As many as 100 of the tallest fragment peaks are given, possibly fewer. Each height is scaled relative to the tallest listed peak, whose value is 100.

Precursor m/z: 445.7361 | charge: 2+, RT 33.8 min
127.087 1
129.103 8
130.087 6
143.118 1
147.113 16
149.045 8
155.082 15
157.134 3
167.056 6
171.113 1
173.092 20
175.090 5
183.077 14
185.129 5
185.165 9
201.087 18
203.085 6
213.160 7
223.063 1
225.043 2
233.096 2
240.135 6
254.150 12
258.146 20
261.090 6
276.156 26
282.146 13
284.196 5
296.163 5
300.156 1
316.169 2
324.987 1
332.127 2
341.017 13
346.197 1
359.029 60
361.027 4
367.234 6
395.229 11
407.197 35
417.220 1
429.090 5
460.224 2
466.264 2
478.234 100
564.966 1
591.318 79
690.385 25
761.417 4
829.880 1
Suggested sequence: EAVLAMEK [firm]
Formula: C38H67N9O13S; Mass error: -0.3 ppm; Share of listed intensity explained: 76%; Bond coverage: 7 of 7; Protein's organism: Homo sapiens; Precursor neutral mass: 889.458 Da
Fragment annotation: y1-H2O (129.103) | y1-NH3 (130.087) | internal-AV-CO (143.118) | y1 (147.113) | internal-LA-CO (157.134) | internal-AV (171.113) | a2 (173.092) | internal-AM-CO (175.090) | b2-H2O (183.077) | internal-LA (185.129) | internal-VL-CO (185.165) | b2 (201.087) | internal-AM (203.085) | internal-VL (213.160) | internal-ME-CO (233.096) | y2-H2O (258.146) | internal-ME (261.090) | y2 (276.156) | b3-H2O (282.146) | internal-AVL (284.196) | y5++ (296.163) | b3 (300.156) | internal-LAM (316.169) | internal-AME (332.127) | b4-H2O (395.229) | y3 (407.197) | y4-H2O (460.224) | b5-H2O (466.264) | y4 (478.234) | y5 (591.318) | y6 (690.385) | y7 (761.417)

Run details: The specimen is from Homo sapiens. The proteins had been digested by trypsin. Which fragmentation method? HCD.